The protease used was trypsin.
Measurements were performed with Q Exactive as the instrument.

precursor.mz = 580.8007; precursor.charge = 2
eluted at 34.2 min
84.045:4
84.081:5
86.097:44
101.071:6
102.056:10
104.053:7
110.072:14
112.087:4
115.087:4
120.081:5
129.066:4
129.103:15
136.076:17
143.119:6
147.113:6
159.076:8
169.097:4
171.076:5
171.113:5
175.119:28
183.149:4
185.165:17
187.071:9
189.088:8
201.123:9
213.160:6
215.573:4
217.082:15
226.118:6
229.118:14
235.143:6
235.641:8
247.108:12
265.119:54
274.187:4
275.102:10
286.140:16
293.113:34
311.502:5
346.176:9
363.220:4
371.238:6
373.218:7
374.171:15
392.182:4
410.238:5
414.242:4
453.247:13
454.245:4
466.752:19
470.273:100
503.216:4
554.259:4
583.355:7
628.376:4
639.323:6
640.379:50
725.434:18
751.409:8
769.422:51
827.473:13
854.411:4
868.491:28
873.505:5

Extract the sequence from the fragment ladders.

In neutral form, the 2+ precursor at m/z 580.8007 has a mass of 1159.587 Da.

We read the y series from the C-terminus, starting from water plus a proton (19.018):
y1 175.119: +156.101 = R
y3 373.218: +198.099 = a gap that may be P + T (this step gives no order)
y4 470.273: +97.055 = P
y5 583.355: +113.082 = L/I
y6 640.379: +57.024 = G
y7 769.422: +129.043 = E
y8 868.491: +99.069 = V
From: last y ion; to: whole peptide (MH+); difference: 292.10 = a gap that may be E + Y (this step gives no order)

b series, read from the N-terminus, starting from a proton (1.007):
b2 293.113: +292.106 = a gap that may be E + Y (this step gives no order)
b3 392.182: +99.069 = V

These steps get as far as (292.106 Da)VEGLP(198.099 Da)R, leaving the gaps open. L stands for leucine or isoleucine, which have the same mass.

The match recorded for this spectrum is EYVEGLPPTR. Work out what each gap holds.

EY weighs 292.106, for the gap of 292.106.
PT weighs 198.100, for the gap of 198.099.
Its calculated mass is 1159.587 Da, and the precursor gives 1159.587.

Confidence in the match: confident
Peak labels: y1 (175.119); y3 (373.218); y4 (470.273); y5 (583.355); y6 (640.379); y7 (769.422); y8 (868.491); b2 (293.113); b3 (392.182); y4-NH3 (453.247); y7-H2O (751.409); b2-H2O (275.102); b3-H2O (374.171); b4-H2O (503.216); a1 (102.056); a2 (265.119); int(GL-CO) (143.119); int(EG-CO) (159.076); int(GL) (171.113); int(EG) (187.071); int(VE-CO) (201.123); int(VE) (229.118); int(VEG) (286.140); Imm-E-H2O (84.045); Imm-L/I (86.097); Imm-R-NH3 (112.087); Imm-Y (136.076)